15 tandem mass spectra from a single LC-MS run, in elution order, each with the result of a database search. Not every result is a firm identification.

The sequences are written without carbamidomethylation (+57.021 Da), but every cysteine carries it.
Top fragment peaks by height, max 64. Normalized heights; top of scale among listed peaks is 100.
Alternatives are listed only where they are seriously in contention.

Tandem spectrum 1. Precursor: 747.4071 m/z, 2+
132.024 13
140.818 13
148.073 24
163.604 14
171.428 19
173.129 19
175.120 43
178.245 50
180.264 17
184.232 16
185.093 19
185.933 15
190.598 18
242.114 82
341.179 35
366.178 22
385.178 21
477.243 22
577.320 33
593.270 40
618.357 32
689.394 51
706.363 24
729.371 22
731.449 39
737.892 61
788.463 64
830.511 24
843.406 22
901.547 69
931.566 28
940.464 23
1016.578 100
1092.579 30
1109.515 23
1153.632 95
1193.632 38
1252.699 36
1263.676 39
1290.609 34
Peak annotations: 175.120 y1; 477.243 y5; 689.394 y7; 788.463 y8; 901.547 y9; 1016.578 y10; 1153.632 y11; 577.320 y11^2; 1252.699 y12; 242.114 b2; 341.179 b3; 593.270 b5; 366.178 internal-HDI
Best candidate: [Delta:H(2)C(2)]-SQVHDIVLVGGSTR 0.80 / something unlisted 0.20

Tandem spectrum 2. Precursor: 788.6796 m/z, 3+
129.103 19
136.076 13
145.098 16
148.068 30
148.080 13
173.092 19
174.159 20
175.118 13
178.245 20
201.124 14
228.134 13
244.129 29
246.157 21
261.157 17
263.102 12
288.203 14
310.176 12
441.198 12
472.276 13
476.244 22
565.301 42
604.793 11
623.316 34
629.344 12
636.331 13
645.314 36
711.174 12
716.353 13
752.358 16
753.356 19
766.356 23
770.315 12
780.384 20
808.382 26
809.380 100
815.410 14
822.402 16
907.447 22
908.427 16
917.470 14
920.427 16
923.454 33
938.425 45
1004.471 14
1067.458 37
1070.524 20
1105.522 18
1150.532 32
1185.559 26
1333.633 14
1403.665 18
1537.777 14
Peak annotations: 175.118 y1; 246.157 y2; 476.244 y4; 623.316 y5; 752.358 y6; 809.380 y7; 938.425 y8; 1067.458 y9; 645.314 b5; 808.382 b6; 907.447 b7; 1150.532 b10; 770.315 y14-NH3^2; 780.384 a6; 136.076 Imm-Y
Best candidate: AFVHW[Trp->Kynurenin]YVGEGM[Oxidation]EEGEFTEAR 0.85 / something unlisted 0.15
Intensity explained: 41%

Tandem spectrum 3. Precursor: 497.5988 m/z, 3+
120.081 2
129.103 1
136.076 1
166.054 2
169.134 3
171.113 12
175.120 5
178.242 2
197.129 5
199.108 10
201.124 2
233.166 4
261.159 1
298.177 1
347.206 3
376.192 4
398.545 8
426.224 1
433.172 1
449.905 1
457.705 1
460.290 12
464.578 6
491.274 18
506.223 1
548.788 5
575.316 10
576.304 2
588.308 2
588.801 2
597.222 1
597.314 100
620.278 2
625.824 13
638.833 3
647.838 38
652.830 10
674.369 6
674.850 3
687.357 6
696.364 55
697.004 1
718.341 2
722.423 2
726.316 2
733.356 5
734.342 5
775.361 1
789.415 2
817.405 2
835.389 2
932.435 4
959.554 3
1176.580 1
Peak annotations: 175.120 y1; 347.206 y3; 460.290 y4; 575.316 y5; 959.554 y9; 548.788 y10^2; 597.314 y11^2; 398.545 y11^3; 647.838 y12^2; 696.364 y13^2; 464.578 y13^3; 197.129 b2; 298.177 b3; 718.341 b7; 817.405 b8; 1176.580 y11-NH3; 588.308 y11-H2O^2; 588.801 y11-NH3^2; 638.833 y12-H2O^2; 687.357 y13-H2O^2; 169.134 a2; 789.415 a8; 171.113 internal-PT-CO; 199.108 internal-PT; 433.172 internal-PTPD[Cation:Na]
Best candidate: VPTPDVSVVDLTAR with a sodium ion in place of a proton (+21.982 Da); the site is not settled 0.90

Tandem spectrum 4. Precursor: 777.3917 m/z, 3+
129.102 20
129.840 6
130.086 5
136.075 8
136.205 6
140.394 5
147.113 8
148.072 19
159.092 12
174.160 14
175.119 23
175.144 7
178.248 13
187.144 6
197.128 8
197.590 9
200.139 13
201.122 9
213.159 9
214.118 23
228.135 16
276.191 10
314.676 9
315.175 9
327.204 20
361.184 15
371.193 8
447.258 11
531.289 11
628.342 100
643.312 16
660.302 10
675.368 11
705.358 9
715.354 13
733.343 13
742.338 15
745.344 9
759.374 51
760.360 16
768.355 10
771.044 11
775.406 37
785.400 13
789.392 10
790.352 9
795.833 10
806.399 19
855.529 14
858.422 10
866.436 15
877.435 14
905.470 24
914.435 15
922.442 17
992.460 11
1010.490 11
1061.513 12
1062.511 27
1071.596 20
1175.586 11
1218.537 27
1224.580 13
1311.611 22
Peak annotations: 175.119 y1; 361.184 y3; 531.289 y5; 628.342 y6; 314.676 y6^2; 775.406 y7; 922.442 y8; 1224.580 y12; 1311.611 y13; 705.358 b6; 806.399 b7; 905.470 b8; 992.460 y9-NH3; 789.392 b7-NH3; 771.044 precursor-H2O^3; 136.075 Imm-Y; 315.175 y6^2 13C
Best candidate: KDLYANTVLSGGTSM[Oxidation]FPGIADR as its M+1 isotope 0.99
Intensity explained: 36%

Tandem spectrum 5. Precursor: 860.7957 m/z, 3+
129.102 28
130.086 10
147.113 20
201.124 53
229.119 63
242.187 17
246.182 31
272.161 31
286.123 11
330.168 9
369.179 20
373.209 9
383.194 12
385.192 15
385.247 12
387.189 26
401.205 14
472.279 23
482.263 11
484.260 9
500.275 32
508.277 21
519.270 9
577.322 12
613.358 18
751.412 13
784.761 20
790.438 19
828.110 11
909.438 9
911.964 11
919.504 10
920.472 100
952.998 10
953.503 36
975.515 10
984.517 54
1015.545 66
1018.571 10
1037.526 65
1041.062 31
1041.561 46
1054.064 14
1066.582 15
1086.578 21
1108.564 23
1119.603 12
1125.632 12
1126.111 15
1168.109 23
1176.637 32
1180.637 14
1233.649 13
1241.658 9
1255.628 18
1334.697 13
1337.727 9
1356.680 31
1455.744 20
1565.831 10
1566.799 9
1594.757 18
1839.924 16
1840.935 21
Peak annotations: no ion series assigned
Best candidate: unknown

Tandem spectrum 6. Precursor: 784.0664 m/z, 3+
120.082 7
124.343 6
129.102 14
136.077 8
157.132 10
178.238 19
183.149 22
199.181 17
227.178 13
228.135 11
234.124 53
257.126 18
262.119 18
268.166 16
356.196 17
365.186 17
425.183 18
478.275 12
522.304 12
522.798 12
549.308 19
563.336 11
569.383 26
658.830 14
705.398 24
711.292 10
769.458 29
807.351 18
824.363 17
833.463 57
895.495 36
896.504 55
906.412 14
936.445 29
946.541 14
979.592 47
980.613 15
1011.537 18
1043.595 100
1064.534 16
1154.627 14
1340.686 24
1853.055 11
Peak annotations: 365.186 y3; 478.275 y4; 549.308 y5; 705.398 y7; 833.463 y9; 946.541 y10; 1043.595 y11; 522.304 y11^2; 262.119 b2; 425.183 b3; 824.363 b8; 129.102 y1-H2O; 769.458 y9-CH4SO; 979.592 y11-CH4SO; 1154.627 y12-NH3; 234.124 a2; 228.135 internal-VGA; 257.126 internal-QQ; 268.166 internal-PLG; 356.196 internal-VGAQ; 120.082 Imm-F; 136.077 Imm-Y
Best candidate: NFYGGN[Deamidated]GIVGAQQPLGAGVALAM[Oxidation]K 0.90
Intensity explained: 58%

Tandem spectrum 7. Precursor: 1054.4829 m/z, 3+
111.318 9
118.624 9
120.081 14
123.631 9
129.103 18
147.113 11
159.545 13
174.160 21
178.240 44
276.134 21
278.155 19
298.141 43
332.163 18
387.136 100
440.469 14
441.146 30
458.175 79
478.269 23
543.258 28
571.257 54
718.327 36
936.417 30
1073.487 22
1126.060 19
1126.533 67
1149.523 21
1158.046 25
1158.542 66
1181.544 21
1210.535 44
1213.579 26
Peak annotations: 147.113 y1; 278.155 y2; 478.269 y4; 1073.487 y9; 1210.535 y10; 936.417 y17^2; 1158.542 y21^2; 387.136 b3; 458.175 b4; 571.257 b5; 718.327 b6; 129.103 y1-H2O; 1126.533 y21-CH4SO^2; 1149.523 y21-H2O^2; 276.134 internal-FQ; 298.141 internal-PEA; 332.163 internal-PSF; 120.081 Imm-F
Best candidate: CPEALFQPSFLGM[Oxidation]ESAGIHETSYN[Deamidated]SIMK 0.85 / something unlisted 0.15
Intensity explained: 72%

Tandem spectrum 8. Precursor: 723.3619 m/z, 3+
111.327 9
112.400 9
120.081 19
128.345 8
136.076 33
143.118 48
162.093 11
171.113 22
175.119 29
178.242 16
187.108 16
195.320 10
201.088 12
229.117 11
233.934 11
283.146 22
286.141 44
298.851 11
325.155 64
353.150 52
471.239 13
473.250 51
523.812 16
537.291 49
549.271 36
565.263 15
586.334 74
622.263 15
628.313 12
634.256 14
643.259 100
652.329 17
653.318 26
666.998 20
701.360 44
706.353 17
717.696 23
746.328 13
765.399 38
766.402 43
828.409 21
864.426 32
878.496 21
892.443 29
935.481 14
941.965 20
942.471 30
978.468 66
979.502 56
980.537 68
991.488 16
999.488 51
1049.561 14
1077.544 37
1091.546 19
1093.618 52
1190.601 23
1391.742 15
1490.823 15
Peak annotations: no ion series assigned
Best candidate: unknown

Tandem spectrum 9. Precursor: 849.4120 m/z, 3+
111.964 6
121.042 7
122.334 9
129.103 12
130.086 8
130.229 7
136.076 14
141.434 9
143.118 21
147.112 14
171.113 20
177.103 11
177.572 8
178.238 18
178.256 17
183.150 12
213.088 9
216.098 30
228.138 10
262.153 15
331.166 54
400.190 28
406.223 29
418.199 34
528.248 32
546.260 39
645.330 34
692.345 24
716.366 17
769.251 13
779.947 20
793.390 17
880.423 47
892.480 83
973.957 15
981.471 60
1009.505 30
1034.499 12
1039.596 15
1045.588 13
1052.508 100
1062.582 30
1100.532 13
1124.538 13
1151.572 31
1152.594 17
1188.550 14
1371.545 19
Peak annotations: 147.112 y1; 406.223 y4; 892.480 y8; 1062.582 y10; 973.957 y18^2; 1009.505 y19^2; 1188.550 y22^2; 171.113 b2; 1371.545 b13; 129.103 y1-H2O; 130.086 y1-NH3; 143.118 a2; 136.076 Imm-Y
Best candidate: AVETQAAQDYAGQLGIPFLETSAK with a potassium ion in place of a proton (+37.956 Da) (unlocalised) 0.40 / something unlisted 0.60

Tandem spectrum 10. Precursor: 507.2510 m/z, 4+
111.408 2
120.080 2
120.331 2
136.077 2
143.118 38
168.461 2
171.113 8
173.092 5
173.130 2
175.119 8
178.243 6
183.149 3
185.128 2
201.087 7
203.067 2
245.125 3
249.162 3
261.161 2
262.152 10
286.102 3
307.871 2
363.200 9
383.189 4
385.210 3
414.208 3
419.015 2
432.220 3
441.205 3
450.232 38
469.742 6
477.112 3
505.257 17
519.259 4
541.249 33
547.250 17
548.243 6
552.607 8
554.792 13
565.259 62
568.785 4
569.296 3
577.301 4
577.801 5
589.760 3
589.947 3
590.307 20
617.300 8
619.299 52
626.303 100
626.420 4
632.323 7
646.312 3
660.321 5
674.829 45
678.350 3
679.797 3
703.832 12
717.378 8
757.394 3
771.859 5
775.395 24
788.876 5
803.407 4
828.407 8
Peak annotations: 175.119 y1; 262.152 y2; 363.200 y3; 450.232 y4; 565.259 y5; 678.350 y6; 775.395 y7; 679.797 y12^2; 771.859 y14^2; 828.407 y15^2; 171.113 b2; 245.125 y2-NH3; 432.220 y4-H2O; 547.250 y5-H2O; 757.394 y7-H2O; 589.760 y11-NH3^2; 143.118 a2; 385.210 internal-AELA; 136.077 Imm-Y
Best candidate: GIAELAIYPAVDPLDSTSR with a calcium ion in place of two protons (+37.947 Da) (unlocalised) 0.90

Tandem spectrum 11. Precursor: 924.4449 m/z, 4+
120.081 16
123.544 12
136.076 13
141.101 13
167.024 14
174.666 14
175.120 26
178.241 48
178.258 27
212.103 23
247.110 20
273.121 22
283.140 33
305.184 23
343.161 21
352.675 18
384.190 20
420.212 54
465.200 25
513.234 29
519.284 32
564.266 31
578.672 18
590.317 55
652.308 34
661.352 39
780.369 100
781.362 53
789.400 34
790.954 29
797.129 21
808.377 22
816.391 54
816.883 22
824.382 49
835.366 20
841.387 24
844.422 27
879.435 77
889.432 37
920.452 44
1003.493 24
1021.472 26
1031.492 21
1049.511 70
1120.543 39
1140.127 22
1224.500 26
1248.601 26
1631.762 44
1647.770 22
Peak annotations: 305.184 y3; 420.212 y4; 519.284 y5; 590.317 y6; 661.352 y7; 789.400 y8; 920.452 y9; 1049.511 y10; 1120.543 y11; 1248.601 y12; 1631.762 y16; 816.391 y16^2; 1031.492 y20^2; 465.200 b4; 564.266 b5; 1021.472 b9; 889.432 b8-H2O; 212.103 internal-NP; 247.110 internal-M[Oxidation]V; 283.140 internal-NPA; 343.161 internal-NEV; 384.190 internal-TNPA; 513.234 internal-PATNE; 120.081 Imm-F
Best candidate: TTDFVELTNPATNEVIAM[Oxidation]VPNATQAEMQAAVDSAK as its M+1 isotope 0.75 / TTDFVELTNP[Oxidation]ATNEVIAMVPNATQAEMQAAVDSAK as its M+1 isotope 0.05 / something unlisted 0.20

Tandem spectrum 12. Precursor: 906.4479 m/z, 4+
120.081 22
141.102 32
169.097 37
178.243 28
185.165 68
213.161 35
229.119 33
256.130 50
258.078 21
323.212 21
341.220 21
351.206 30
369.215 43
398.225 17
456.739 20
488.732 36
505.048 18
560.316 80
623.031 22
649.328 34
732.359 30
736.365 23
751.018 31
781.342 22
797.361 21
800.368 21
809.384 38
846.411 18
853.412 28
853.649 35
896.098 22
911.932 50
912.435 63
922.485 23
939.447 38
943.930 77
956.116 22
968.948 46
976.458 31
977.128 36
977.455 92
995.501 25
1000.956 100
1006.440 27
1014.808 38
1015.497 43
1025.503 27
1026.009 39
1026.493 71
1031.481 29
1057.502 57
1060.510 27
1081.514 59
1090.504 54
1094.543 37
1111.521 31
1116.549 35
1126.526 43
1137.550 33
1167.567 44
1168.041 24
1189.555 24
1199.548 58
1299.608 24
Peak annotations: no ion series assigned
Best candidate: no confident match

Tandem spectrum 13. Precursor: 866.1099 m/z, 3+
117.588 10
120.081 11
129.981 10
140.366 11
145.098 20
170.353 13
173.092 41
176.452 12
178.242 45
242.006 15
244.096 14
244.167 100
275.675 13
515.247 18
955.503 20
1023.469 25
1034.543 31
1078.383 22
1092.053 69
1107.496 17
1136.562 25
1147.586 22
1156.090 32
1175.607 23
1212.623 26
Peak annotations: no ion series assigned
Best candidate: not identified

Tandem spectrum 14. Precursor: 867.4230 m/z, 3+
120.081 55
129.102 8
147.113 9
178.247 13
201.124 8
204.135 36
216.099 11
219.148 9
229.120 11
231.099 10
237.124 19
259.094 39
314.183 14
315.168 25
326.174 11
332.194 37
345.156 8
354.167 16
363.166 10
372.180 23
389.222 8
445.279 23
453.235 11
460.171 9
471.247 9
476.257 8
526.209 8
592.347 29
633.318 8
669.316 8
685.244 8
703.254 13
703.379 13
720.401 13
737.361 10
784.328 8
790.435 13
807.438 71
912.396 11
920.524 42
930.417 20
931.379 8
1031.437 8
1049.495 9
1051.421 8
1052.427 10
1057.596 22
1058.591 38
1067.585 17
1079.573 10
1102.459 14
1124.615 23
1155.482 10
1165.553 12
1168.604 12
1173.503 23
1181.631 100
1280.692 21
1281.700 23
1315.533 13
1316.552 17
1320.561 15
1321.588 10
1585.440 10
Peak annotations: 147.113 y1; 204.135 y2; 332.194 y3; 445.279 y4; 592.347 y5; 720.401 y6; 807.438 y7; 920.524 y8; 1067.585 y9; 1124.615 y10; 1181.631 y11; 1280.692 y12; 259.094 b2; 372.180 b3; 471.247 b4; 930.417 b9; 1102.459 b11; 1173.503 b12; 1320.561 b13; 129.102 y1-H2O; 314.183 y3-H2O; 315.168 y3-NH3; 703.379 y6-NH3; 354.167 b3-H2O; 453.235 b4-H2O; 669.316 b6-H2O; 912.396 b9-H2O; 1155.482 b12-H2O; 231.099 a2; 201.124 internal-LS; 216.099 internal-SQ; 345.156 internal-SQF-H2O; 363.166 internal-SQF; 389.222 internal-QFI; 120.081 Imm-F; 1281.700 y12 13C
Best candidate: EEIVDTN[Deamidated]GAGDAFVGGFLSQFIQGK 0.95
Intensity explained: 71%

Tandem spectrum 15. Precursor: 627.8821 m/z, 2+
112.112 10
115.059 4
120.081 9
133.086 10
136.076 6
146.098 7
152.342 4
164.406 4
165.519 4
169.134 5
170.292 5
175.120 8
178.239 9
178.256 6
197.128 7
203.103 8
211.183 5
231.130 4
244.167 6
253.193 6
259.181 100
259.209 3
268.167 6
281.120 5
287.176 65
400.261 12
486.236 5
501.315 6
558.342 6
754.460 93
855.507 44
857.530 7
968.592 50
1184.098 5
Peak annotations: 175.120 y1; 558.342 y6; 754.460 y8; 855.507 y9; 968.592 y10; 287.176 b2; 400.261 b3; 146.098 a1; 259.181 a2; 169.134 internal-PV-CO; 197.128 internal-PV; 268.167 internal-PVA; 120.081 Imm-F
Best candidate: [Delta:H(2)C(2)]-FLLTPVAIAAGR 0.35 / something unlisted 0.65

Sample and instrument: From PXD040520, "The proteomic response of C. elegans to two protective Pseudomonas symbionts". The sample was taken from Caenorhabditis elegans. Recorded for this sample: material: whole body; genotype: wild type; treatment: Escherichia coli OP50 (control); time: 12 h post L4 (young adult); medium: peptone-free medium plates. The peptides result from digestion with trypsin. The instrument was Orbitrap Fusion Lumos, and the fragmentation method was HCD.